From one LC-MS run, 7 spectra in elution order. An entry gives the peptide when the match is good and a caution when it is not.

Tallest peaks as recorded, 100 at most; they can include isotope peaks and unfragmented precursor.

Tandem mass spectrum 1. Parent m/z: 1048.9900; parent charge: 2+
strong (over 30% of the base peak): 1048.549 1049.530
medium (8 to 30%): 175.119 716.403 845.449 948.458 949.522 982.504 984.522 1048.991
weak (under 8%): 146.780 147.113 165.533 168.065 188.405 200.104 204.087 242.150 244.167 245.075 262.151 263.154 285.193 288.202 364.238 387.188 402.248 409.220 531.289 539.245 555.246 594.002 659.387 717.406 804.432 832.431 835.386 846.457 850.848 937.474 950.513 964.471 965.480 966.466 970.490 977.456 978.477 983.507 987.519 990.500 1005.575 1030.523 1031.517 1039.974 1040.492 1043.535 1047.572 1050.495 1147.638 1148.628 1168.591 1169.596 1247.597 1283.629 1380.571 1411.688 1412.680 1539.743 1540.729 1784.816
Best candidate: AAGIDEQEN(deam)WHEGKENIR, probability 80%; or AAGIDEQ(deam)ENWHEGKENIR, probability 15%
Organism: Homo sapiens
Neutral mass: 2095.965 Da
Fragment annotation, taking the likeliest candidate:
175.119	y1+
200.104	b3+
242.150	AGI internal
288.202	y2+
402.248	y3+
531.289	y4+
539.245	b6-H2O+
659.387	y5+
716.403	y6+
717.406	y6+ iso1
835.386	y13++
845.449	y7+
846.457	y7+ iso1
982.504	y8+
983.507	y8+ iso1
1039.974	precursor-H2O++
1040.492	precursor-NH3++
1048.991	precursor++
1168.591	y9+
1169.596	y9+ iso1
1283.629	y10+
1540.729	y12+
1784.816	y14+

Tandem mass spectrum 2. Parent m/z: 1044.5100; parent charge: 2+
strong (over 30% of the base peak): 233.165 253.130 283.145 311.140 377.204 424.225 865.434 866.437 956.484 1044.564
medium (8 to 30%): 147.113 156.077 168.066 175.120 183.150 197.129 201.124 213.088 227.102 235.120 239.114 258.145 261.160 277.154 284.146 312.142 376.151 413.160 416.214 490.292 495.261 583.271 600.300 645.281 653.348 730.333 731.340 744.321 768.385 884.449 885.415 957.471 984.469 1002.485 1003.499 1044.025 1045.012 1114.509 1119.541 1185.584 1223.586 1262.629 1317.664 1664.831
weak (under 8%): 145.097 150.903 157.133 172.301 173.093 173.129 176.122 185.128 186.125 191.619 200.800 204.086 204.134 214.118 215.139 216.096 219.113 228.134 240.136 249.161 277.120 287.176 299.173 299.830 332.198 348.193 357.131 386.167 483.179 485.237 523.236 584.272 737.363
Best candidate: FYLAFENSLHPDYITEK at M+1, probability 85%; or anything else, probability 15%
Modifications: none
Calculated mass: 2086.0048 Da
Share of listed intensity explained: 52%
Neutral mass: 2087.005 Da (M+1 peak)
Fragment annotation:
147.113	y1+
157.133	LA-CO internal
173.129	SL-CO internal
185.128	LA internal
197.129	IT-H2O internal
201.124	SL internal
213.088	PD internal
215.139	IT internal
219.113	AF internal
235.120	HP internal
249.161	YL-CO internal
258.145	y2-H2O+
277.120	FE internal
277.154	YL internal
283.145	a2+
284.146	a2+ iso1
311.140	b2+
312.142	b2+ iso1
332.198	LAF internal
348.193	YLA internal
376.151	PDY internal
377.204	y3+
424.225	b3+
490.292	y4+
495.261	b4+
653.348	y5+
768.385	y6+
865.434	y7+
866.437	y7+ iso1
885.415	b7+
984.469	y8-H2O+
1002.485	y8+
1185.584	y10-NH3+

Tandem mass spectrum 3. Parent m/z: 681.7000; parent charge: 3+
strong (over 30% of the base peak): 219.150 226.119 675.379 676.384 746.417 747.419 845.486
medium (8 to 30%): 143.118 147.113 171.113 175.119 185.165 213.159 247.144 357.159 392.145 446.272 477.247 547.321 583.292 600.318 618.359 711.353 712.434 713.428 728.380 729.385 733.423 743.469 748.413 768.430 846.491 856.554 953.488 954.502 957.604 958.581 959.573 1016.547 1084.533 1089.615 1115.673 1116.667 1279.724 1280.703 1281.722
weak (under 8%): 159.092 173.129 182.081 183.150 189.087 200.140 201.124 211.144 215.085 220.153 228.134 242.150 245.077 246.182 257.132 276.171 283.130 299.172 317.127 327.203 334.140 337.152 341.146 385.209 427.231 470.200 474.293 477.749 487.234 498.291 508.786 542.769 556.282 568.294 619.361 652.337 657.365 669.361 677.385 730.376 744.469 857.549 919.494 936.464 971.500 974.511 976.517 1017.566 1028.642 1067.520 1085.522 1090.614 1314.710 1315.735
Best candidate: VAMANIQPQMLVAGATSIAR at M+1, probability 90%
Modifications: none
Calculated mass: 2041.0813 Da
Share of listed intensity explained: 57%
Organism: Homo sapiens
Neutral mass: 2042.078 Da (M+1 peak)
Fragment annotation:
143.118	a2+
171.113	b2+
173.129	SI-CO internal
175.119	y1+
185.165	LV-CO internal
189.087	TS internal
200.140	NI-CO internal
201.124	SI internal
213.159	LV internal
226.119	QP internal
228.134	NI internal
242.150	IQ internal
299.172	ANI internal
317.127	MAN internal
357.159	PQM internal
427.231	ANIQ internal
446.272	y4+
487.234	b5+
547.321	y5+
583.292	b6-NH3+
600.318	b6+
618.359	y6+
619.361	y6+ iso1
657.365	y7-H2O+
675.379	y7+
676.384	y7+ iso1
677.385	y7+ iso2
711.353	b7-NH3+
728.380	b7+
729.385	b7+ iso1
746.417	y8+
747.419	y8+ iso1
845.486	y9+
846.491	y9+ iso1
936.464	b9-NH3+
953.488	b9+
1084.533	b10+
1089.615	y11+
1090.614	y11+ iso1
1314.710	y13+

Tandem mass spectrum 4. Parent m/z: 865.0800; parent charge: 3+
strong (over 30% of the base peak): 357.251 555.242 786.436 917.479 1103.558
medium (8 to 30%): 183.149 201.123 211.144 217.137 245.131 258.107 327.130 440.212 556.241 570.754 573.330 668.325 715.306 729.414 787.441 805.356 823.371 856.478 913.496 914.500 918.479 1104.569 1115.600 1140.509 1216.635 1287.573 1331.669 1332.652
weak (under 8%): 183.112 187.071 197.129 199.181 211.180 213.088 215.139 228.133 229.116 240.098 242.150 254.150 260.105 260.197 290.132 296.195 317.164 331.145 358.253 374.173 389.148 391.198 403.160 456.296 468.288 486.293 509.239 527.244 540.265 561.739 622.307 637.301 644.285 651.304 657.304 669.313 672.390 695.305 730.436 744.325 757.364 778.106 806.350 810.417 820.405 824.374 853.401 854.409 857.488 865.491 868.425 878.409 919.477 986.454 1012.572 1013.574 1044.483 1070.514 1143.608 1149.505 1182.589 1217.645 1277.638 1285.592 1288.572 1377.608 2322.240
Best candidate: LMEQYGTPNN(deam)IDIWMGGVSEPLK, probability 55%; or LMEQYGTPN(deam)NIDIWMGGVSEPLK, probability 45%
Organism: Homo sapiens
Neutral mass: 2592.218 Da
Fragment annotation, taking the likeliest candidate:
183.149	PL-CO internal
211.144	PL internal
217.137	a2+
240.098	EQ-H2O internal
245.131	b2+
258.107	EQ internal
260.197	y2+
327.130	PNN(deam) internal
357.251	y3+
358.253	y3+ iso1
374.173	b3+
389.148	MEQ internal
440.212	PNN(deam)I internal
468.288	y4-H2O+
486.293	y4+
555.242	PNN(deam)ID internal
556.241	PNN(deam)ID internal iso1
573.330	y5+
668.325	PNN(deam)IDI internal
672.390	y6+
729.414	y7+
786.436	y8+
787.441	y8+ iso1
805.356	b7-H2O+
823.371	b7+
824.374	b7+ iso1
917.479	y9+
918.479	y9+ iso1
919.477	y9+ iso2
1103.558	y10+
1104.569	y10+ iso1
1149.505	b10+
1216.635	y11+
1217.645	y11+ iso1
1331.669	y12+
1377.608	b12+

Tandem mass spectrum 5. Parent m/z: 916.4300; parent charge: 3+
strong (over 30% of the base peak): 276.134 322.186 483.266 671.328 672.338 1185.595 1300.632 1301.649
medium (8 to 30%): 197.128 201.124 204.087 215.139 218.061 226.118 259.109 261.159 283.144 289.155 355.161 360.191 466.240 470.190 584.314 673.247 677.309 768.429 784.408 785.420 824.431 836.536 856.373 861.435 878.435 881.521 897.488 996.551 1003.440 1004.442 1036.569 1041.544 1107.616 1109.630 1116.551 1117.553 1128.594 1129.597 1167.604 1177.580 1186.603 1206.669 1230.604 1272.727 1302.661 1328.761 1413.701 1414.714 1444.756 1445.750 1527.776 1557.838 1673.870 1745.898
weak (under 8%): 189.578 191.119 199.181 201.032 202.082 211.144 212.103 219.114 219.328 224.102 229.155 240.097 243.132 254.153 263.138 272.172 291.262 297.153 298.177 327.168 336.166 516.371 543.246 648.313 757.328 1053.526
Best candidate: GC(cam)PQEDSDIAFLIDGSGSIIPHDFR at M+1, probability 80%; or GC(cam)PQ(deam)EDSDIAFLIDGSGSIIPHDFR, probability 10%
Organism: Homo sapiens
Neutral mass: 2746.268 Da (M+1 peak)
Fragment annotation, taking the likeliest candidate:
202.082	GSG internal
218.061	b2+
219.114	y3++
322.186	y2+
327.168	y5-H2O++
336.166	y5++
355.161	PQE internal
470.190	PQED internal
671.328	y5+
784.408	y6+
897.488	y7+
1041.544	y9+
1128.594	y10+
1129.597	y10+ iso1
1167.604	y11-H2O+
1185.595	y11+
1186.603	y11+ iso1
1300.632	y12+
1413.701	y13+
1414.714	y13+ iso1
1673.870	y15+

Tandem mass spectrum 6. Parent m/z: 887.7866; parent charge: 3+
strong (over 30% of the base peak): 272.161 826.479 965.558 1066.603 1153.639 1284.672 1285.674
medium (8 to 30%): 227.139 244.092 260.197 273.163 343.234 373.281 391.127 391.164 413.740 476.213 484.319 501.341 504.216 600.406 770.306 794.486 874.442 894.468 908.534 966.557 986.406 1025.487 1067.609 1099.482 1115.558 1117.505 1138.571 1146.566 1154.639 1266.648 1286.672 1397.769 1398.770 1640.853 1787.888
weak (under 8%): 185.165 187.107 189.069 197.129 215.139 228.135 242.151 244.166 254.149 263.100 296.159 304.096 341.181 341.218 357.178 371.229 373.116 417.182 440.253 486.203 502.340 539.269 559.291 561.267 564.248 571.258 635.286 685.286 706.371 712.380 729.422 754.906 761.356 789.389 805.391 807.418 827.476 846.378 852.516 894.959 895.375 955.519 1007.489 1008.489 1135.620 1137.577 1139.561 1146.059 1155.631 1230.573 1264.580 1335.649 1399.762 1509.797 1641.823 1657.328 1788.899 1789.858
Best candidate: TGLVSDMGIFDQIMSTGGGGHVQLLK, probability 98%
Modifications: none
Calculated mass: 2660.3302 Da
Share of listed intensity explained: 69%
Organism: Homo sapiens
Neutral mass: 2660.338 Da
Fragment annotation:
187.107	VS internal
189.069	MG internal
228.135	VQ internal
242.151	QI internal
244.092	DQ internal
244.166	a3+
254.149	b3-H2O+
260.197	y2+
272.161	b3+
273.163	b3+ iso1
304.096	DMG internal
341.218	VQL internal
343.234	a4+
357.178	DQI internal
371.229	b4+
373.281	y3+
391.127	SDMG internal
391.164	FDQ internal
417.182	DMGI internal
440.253	b5-H2O+
484.319	y4-NH3+
501.341	y4+
502.340	y4+ iso1
600.406	y5+
754.906	y15-NH3++
761.356	b8+
794.486	y7+
874.442	b9+
894.468	y17++
908.534	y9+
965.558	y10+
966.557	y10+ iso1
1066.603	y11+
1067.609	y11+ iso1
1135.620	y12-H2O+
1146.059	y22++
1146.566	y22++ iso1
1153.639	y12+
1154.639	y12+ iso1
1264.580	b12+
1266.648	y13-H2O+
1284.672	y13+
1285.674	y13+ iso1
1286.672	y13+ iso2
1397.769	y14+
1398.770	y14+ iso1
1399.762	y14+ iso2
1640.853	y16+
1787.888	y17+
1788.899	y17+ iso1

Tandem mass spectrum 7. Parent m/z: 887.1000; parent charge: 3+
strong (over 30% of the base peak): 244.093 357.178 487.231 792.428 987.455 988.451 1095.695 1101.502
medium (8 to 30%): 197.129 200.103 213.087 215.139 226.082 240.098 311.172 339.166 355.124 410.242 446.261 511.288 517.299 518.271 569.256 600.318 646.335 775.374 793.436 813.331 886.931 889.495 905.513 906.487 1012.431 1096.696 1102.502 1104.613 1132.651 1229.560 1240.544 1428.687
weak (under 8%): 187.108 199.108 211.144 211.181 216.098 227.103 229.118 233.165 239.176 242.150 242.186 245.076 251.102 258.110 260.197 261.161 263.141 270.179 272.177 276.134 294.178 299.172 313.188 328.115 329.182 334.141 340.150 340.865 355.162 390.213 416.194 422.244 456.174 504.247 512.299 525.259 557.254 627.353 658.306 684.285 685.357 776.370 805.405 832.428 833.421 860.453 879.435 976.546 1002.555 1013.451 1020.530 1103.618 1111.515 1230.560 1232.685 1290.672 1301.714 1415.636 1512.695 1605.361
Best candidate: NELFSQLVAQLWQNPDEQQSQR at M+1, probability 50%; or NELFSQLVAQ(deam)LWQNPDEQQSQR, probability 30%; or NELFSQ(deam)LVAQLWQNPDEQQSQR, probability 10%
Organism: Homo sapiens
Neutral mass: 2658.278 Da (M+1 peak)
Fragment annotation, taking the likeliest candidate:
216.098	a2+
226.082	b2-H2O+
244.093	b2+
299.172	VAQ internal
313.188	AQL internal
329.182	a3+
339.166	b3-H2O+
340.150	b3-NH3+
357.178	b3+
390.213	y3+
456.174	NPDE internal
504.247	b4+
518.271	y4+
646.335	y5+
775.374	y6+
776.370	y6+ iso1
832.428	b7+
987.455	y8+
988.451	y8+ iso1
1101.502	y9+
1102.502	y9+ iso1
1229.560	y10+
1230.560	y10+ iso1
1415.636	y11+

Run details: The sample is from Homo sapiens. Experimental condition: material: colon mucosa biopsy (sigmoid); clinical group: ulcerative colitis (non-inflamed tissue); method: nanoLC C18, Q Exactive Plus, positive DDA, label-free. Proteins were cut into peptides with trypsin. Ions fragmented via HCD.